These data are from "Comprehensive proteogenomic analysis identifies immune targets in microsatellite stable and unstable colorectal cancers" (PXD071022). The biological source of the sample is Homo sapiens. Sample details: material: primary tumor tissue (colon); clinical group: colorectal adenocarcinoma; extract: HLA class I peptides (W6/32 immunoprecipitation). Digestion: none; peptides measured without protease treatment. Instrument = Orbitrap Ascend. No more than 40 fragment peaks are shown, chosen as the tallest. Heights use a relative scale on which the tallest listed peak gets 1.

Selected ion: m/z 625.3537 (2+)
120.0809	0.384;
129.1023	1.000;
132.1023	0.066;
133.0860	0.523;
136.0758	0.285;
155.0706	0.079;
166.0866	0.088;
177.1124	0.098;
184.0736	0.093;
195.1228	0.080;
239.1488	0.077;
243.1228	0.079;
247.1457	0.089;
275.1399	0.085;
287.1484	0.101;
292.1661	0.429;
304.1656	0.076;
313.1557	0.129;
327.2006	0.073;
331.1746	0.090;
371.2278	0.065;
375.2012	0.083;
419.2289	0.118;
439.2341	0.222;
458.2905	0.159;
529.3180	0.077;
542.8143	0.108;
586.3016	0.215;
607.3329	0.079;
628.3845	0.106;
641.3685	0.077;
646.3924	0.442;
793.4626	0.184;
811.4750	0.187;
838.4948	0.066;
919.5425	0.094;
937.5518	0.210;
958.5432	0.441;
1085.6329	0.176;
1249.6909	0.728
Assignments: 166.0866: y1 +F; 313.1557: y2 +F; 641.3685: y5 +TKV; 811.4750: y7 +GL; 958.5432: y8 +F; 292.1661: b2 +YK; 439.2341: b3 +F; 937.5518: b8; 542.8143: b9²⁺ +F; 793.4626: y7-H2O; 275.1399: b2-NH3; 919.5425: b8-H2O; 419.2289: internal FGLT; 120.0809: immonium F; 136.0758: immonium Y
Rank 1: YKFGLTKVFF (99%)
Elemental formula: C65H92N12O13
Calculated monoisotopic mass: 1248.6907 Da
Error: +1.7 ppm
Share of listed intensity explained: 39%
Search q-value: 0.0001
Protein's organism: Homo sapiens
Observed mass: 1248.693 Da
Order taken from the database: Y1-K2, G4-L5, T6-V8